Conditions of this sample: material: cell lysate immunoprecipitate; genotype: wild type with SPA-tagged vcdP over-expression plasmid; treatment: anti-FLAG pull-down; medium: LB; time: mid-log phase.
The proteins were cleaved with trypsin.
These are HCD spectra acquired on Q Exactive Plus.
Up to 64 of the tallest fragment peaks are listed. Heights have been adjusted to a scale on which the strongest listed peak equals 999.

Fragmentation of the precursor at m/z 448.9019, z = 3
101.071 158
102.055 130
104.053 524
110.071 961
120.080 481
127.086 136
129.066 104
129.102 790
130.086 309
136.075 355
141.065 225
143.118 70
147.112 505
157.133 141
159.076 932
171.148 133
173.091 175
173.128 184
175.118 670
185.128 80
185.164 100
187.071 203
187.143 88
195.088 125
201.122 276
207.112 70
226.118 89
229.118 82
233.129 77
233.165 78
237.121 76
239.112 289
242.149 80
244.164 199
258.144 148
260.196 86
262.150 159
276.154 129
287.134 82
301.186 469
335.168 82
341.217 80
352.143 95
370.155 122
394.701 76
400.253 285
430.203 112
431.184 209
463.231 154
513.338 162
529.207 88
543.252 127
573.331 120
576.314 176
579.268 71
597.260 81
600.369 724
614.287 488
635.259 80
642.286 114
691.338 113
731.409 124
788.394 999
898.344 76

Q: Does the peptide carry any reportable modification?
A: No, there is none to report.

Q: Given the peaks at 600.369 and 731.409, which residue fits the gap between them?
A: The distance between the peaks is 131.040, which fits the residue mass of methionine (M), 131.040.

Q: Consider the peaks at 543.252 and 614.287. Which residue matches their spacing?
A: Delta = 71.035; match: alanine (A) (residue mass 71.037).

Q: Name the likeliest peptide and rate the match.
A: {"AGNKGDAMSLVGPK": 0.99}

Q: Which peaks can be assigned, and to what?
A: 129.10: y1-H2O+, 600.37: y6+, 104.05: immonium M, 147.11: y1+, 614.29: b7+, 301.19: y3+, 130.09: y1-NH3+, 400.25: y4+, 244.16: y2+, 513.34: y5+, 101.07: a2+, 543.25: b6+, 731.41: y7+, 129.07: b2+, 597.26: b7-NH3+

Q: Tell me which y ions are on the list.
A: y1, y2, y3, y4, y5, y6 and y7.

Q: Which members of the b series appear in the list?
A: b2, b6 and b7.